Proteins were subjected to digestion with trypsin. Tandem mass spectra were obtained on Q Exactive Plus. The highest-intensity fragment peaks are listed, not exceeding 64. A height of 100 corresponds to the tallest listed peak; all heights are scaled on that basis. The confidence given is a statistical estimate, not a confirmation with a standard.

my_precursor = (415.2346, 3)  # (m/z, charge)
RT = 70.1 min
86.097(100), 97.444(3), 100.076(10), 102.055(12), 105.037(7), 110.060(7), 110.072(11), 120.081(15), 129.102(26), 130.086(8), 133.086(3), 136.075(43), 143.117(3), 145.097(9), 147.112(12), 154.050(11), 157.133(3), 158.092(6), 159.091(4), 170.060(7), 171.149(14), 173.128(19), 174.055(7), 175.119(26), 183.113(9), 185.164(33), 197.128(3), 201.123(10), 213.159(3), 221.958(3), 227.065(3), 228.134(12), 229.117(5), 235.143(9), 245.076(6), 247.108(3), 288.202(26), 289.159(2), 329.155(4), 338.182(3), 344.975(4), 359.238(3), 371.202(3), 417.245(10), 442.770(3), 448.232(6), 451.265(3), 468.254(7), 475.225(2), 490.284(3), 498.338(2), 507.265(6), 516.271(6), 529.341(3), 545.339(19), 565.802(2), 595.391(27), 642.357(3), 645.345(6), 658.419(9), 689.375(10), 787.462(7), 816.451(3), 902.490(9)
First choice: LVEDEIKEIR
Probability correct: 99%
Chemical formula: C54H94N14O19 | Mass error: +0.0 ppm | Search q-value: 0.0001 | Protein match: Transportin, putative (PBANKA_1126400, A0A509AP82) | Position in protein: 108-117 | Protein's organism: Plasmodium berghei | Residues the ladder does not order: none
Explained peaks: 86.10 Imm-L/I | 102.06 Imm-E | 158.09 y1-17 | 175.12 y1 | 185.16 a2 | 213.16 b2 | 288.20 y2 | 417.25 y3 | 507.27 y8-18^2 | 516.27 y8^2 | 545.34 y4 | 565.80 y9^2 | 658.42 y5 | 787.46 y6 | 902.49 y7